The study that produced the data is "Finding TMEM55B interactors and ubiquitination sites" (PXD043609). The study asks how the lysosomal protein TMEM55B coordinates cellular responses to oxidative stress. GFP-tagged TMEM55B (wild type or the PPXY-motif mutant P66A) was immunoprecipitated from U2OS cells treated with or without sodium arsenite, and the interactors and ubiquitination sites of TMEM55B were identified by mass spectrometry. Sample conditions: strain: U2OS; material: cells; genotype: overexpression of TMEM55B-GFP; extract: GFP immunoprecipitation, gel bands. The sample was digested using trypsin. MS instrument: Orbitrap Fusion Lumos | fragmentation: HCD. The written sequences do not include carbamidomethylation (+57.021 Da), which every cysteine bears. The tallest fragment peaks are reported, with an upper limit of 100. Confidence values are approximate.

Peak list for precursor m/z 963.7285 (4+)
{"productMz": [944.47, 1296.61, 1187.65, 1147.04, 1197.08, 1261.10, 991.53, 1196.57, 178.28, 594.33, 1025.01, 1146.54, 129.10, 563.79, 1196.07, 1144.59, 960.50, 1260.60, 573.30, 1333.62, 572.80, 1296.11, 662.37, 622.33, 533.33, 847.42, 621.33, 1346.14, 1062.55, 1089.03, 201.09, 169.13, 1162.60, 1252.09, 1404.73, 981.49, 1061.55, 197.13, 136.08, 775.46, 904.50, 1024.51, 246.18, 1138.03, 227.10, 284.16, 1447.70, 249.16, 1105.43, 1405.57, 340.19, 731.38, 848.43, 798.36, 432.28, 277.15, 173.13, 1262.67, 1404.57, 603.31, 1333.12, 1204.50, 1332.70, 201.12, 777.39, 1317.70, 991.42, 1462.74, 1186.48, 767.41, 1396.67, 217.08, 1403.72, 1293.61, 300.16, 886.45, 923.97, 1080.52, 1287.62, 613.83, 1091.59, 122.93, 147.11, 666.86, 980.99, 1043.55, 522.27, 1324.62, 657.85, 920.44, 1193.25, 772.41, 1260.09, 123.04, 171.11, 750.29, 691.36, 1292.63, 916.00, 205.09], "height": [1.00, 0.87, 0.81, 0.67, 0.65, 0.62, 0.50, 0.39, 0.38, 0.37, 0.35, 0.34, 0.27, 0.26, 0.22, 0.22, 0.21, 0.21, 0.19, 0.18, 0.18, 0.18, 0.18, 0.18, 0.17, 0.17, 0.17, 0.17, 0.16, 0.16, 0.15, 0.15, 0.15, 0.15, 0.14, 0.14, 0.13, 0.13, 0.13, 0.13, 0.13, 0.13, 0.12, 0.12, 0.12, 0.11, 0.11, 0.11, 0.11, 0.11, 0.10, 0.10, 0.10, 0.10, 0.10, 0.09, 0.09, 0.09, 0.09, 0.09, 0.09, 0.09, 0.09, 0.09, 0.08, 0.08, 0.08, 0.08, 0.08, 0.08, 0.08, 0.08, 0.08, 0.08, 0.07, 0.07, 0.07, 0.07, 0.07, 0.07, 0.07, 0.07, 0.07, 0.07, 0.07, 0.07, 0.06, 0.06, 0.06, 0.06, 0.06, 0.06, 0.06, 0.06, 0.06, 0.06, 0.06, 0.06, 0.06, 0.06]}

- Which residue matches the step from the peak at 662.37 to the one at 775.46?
  Observed difference: 113.09. Matching residue: leucine or isoleucine (L/I). Residue mass: 113.08.

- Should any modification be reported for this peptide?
  None.

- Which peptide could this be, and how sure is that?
  LYKSEPELTTVAEVDESNGEEKSEPVSEIETSVVK - 0.99

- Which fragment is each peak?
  [(147.11, "y1"), (246.18, "y2"), (173.13, "y3^2"), (432.28, "y4"), (533.33, "y5"), (662.37, "y6"), (775.46, "y7"), (904.50, "y8"), (991.53, "y9"), (1187.65, "y11"), (594.33, "y11^2"), (1403.72, "y13"), (923.97, "y17^2"), (980.99, "y18^2"), (1024.51, "y19^2"), (1089.03, "y20^2"), (1146.54, "y21^2"), (1196.07, "y22^2"), (1260.60, "y23^2"), (1296.11, "y24^2"), (277.15, "b2"), (621.33, "b5"), (847.42, "b7"), (960.50, "b8"), (1061.55, "b9"), (1162.60, "b10"), (1332.70, "b12"), (666.86, "b12^2"), (731.38, "b13^2"), (1333.12, "b24^2"), (129.10, "y1-H2O"), (886.45, "y16-H2O^2"), (1080.52, "y20-NH3^2"), (1138.03, "y21-NH3^2"), (1252.09, "y23-NH3^2"), (603.31, "b5-H2O"), (1043.55, "b9-H2O"), (522.27, "b9-H2O^2"), (1144.59, "b10-H2O"), (572.80, "b10-H2O^2"), (622.33, "b11-H2O^2"), (657.85, "b12-H2O^2"), (772.41, "b14-NH3^2"), (1260.09, "b23-NH3^2"), (1324.62, "b24-NH3^2"), (249.16, "a2"), (169.13, "int. PV-CO"), (171.11, "int. VA"), (197.13, "int. PV"), (201.09, "int. AE"), (201.12, "int. TV"), (217.08, "int. SE"), (227.10, "int. EP"), (284.16, "int. PVS"), (300.16, "int. VAE"), (340.19, "int. PEL"), (136.08, "imm Y"), (573.30, "b10-H2O^2 iso1"), (981.49, "y18^2 iso1"), (1062.55, "b9 iso1"), (1147.04, "y21^2 iso1"), (1196.57, "y22^2 iso1"), (1197.08, "y22^2 iso2"), (1333.62, "b24^2 iso1")]

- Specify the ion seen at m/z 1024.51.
  Ion y19^2 is the peak at m/z 1024.51: the last 19 residues (SNGEEKSEPVSEIETSVVK), charge 2+.

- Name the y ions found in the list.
  y1, y2, y3, y4, y5, y6, y7, y8, y9, y11, y13, y17, y18, y19, y20, y21, y22, y23 and y24.